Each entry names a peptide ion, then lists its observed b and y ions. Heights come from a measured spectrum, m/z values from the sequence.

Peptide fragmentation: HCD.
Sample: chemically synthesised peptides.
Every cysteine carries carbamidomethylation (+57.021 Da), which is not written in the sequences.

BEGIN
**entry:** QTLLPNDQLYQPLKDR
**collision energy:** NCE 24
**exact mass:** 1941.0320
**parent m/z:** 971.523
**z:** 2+
ProductMz     Abund       Ion
  175.119        10        y1
  230.114        19        b2
  343.198        43        b3
  456.282        29        b4
  628.378        29        y5
  743.886        71   y12(2+)
  756.436        10        y6
  782.404        10        b7
  800.428        24   y13(2+)
  856.970        14   y14(2+)
  919.500        10        y7
 1032.584         5        y8
 1160.642        19        y9
 1486.765       100       y12
 1599.849        10       y13
END

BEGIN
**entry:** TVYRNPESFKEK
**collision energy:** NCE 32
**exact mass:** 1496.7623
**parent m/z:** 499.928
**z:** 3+
ProductMz     Abund       Ion
  147.113        14        y1
  201.123        16        b2
  276.155        13        y2
  319.679         2    y5(2+)
  404.250        10        y3
  432.727         7    y7(2+)
  474.233         3    b8(2+)
  520.288         6        b4
  551.319         6        y4
  634.331        24        b5
  638.351        26        y5
  649.330       100   y10(2+)
  698.865        14   y11(2+)
  767.393         5        y6
  860.426         2        b7
  864.446         5        y7
  978.489         3        y8
END

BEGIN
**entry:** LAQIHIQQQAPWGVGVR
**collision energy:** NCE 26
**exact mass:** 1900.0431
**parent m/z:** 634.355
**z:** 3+
ProductMz     Abund       Ion
  175.119         2        y1
  185.128         5        b2
  313.187         5        b3
  331.209         1        y3
  385.719        42    y7(2+)
  402.740         1    b7(2+)
  421.238         5    y8(2+)
  430.277         1        y4
  466.769        10    b8(2+)
  487.299        14        y5
  530.799        28    b9(2+)
  549.296         3   y10(2+)
  563.330         4        b5
  566.317        19   b10(2+)
  673.378        11        y6
  676.414         4        b6
  736.394         1   b13(2+)
  738.397         2   y13(2+)
  770.431       100        y7
  804.473        10        b7
  841.468        13        y8
  858.968         5   y15(2+)
  932.531        10        b8
  969.526         3        y9
 1060.590         4        b9
 1131.627        16       b10
END

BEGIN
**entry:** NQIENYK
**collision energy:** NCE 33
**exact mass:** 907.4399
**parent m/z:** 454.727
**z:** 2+
ProductMz     Abund       Ion
  147.113        24        y1
  243.109        38        b2
  310.176        34        y2
  333.676         2    y5(2+)
  356.193         6        b3
  424.219        40        y3
  553.262       100        y4
  666.346        83        y5
  794.404         3        y6
END

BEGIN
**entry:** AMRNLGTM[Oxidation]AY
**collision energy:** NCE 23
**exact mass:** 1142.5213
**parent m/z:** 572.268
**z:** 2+
ProductMz     Abund       Ion
  182.081        65        y1
  203.085         2        b2
  253.118        74        y2
  359.186         8        b3
  372.695         3    b7(2+)
  400.154        22        y3
  446.212        83    b8(2+)
  473.229        50        b4
  481.731        88    b9(2+)
  501.201         9        y4
  536.749         3    y9(2+)
  558.223        12        y5
  586.313        38        b5
  643.334        21        b6
  671.307         4        y6
  744.382        47        b7
  785.350         3        y7
  891.418       100        b8
  941.451        16        y8
  962.455        64        b9
END

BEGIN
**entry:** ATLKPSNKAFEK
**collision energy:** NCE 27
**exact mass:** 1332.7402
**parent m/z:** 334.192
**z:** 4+
ProductMz     Abund       Ion
  147.113        22        y1
  173.092         9        b2
  276.155         8        y2
  350.198         9    y9(3+)
  387.892         4   y10(3+)
  412.219         9    y7(2+)
  421.575        27   y11(3+)
  423.224        15        y3
  460.745       100    y8(2+)
  494.261        27        y4
  524.793        47    y9(2+)
  736.399         7        y6
  823.431        20        y7
  920.484        28        y8
END

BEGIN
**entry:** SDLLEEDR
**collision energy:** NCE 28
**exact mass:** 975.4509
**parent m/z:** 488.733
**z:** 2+
ProductMz     Abund       Ion
  175.119         9        y1
  203.066        23        b2
  290.146        10        y2
  316.150        38        b3
  331.161         2    y5(2+)
  387.703         7    y6(2+)
  419.188        21        y3
  429.234         4        b4
  548.231       100        y4
  661.315        87        y5
  774.399        37        y6
  889.426         4        y7
END

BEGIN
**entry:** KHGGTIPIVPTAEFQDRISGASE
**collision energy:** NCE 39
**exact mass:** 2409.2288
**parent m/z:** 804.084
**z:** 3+
ProductMz     Abund       Ion
  148.060       100        y1
  235.092        82        y2
  266.161        45        b2
  346.198        47    b7(2+)
  402.740         6    b8(2+)
  481.252        22        b5
  594.336        73        b6
  691.389        16        b7
  719.368        55        y7
  804.473        65        b8
  834.395        27        y8
  903.541        35        b9
  962.454        33        y9
 1109.522        35       y10
 1238.565        20       y11
 1309.602        20       y12
 1410.650        14       y13
 1507.702        14       y14
END

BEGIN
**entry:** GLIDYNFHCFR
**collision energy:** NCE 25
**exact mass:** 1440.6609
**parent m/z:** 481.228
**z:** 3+
ProductMz     Abund       Ion
  171.113        16        b2
  175.119         3        y1
  284.197         2        b3
  310.142         1    y4(2+)
  322.187         3        y2
  383.676         3    y5(2+)
  440.698         9    y6(2+)
  482.218        13        y3
  522.229        41    y7(2+)
  579.743        92    y8(2+)
  619.277        18        y4
  636.285       100    y9(2+)
  766.345        10        y5
  880.388         9        y6
 1043.452         4        y7
 1158.479         3        y8
END

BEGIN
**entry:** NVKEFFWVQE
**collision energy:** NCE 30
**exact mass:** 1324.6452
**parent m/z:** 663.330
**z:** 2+
ProductMz     Abund       Ion
  148.060        21        y1
  214.119        17        b2
  276.119       100        y2
  342.214         6        b3
  375.187        20        y3
  471.256        17        b4
  476.240        20    b7(2+)
  525.774         3    b8(2+)
  561.267         7        y4
  618.325        20        b5
  765.393        48        b6
  951.472        63        b7
 1050.541        34        b8
 1112.541        13        y8
 1178.599         3        b9
END

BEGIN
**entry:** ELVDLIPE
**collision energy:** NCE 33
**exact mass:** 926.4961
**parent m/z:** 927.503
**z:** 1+
ProductMz     Abund       Ion
  243.134        46        b2
  245.113        48        y2
  342.202        31        b3
  358.197         5        y3
  457.229        97        b4
  570.313       100        b5
  683.397        11        b6
END

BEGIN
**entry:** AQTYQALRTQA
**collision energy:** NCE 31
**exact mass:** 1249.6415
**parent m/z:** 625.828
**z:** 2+
ProductMz     Abund       Ion
  200.103        92        b2
  218.114         6        y2
  301.151        35        b3
  319.161         6        y3
  464.214         7        b4
  466.751         2    b8(2+)
  475.262        35        y4
  475.756         3    y8(2+)
  517.275         9    b9(2+)
  581.304         6   b10(2+)
  588.346        36        y5
  592.273         3        b5
  659.383        64        y6
  663.310         7        b6
  787.442        72        y7
  932.495        13        b8
  950.505        56        y8
 1033.542         7        b9
 1051.553       100        y9
END

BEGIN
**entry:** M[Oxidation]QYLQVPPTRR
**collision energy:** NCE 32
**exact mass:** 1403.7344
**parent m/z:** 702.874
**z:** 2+
ProductMz     Abund       Ion
  175.119       100        y1
  276.101        39        b2
  439.165        51        b3
  483.796        15    y8(2+)
  529.320        10        y4
  565.327        20    y9(2+)
  626.373        93        y5
  629.357        32   y10(2+)
  680.307        22        b5
  779.376        12        b6
  853.500        12        y7
  966.584        15        y8
 1129.648        15        y9
END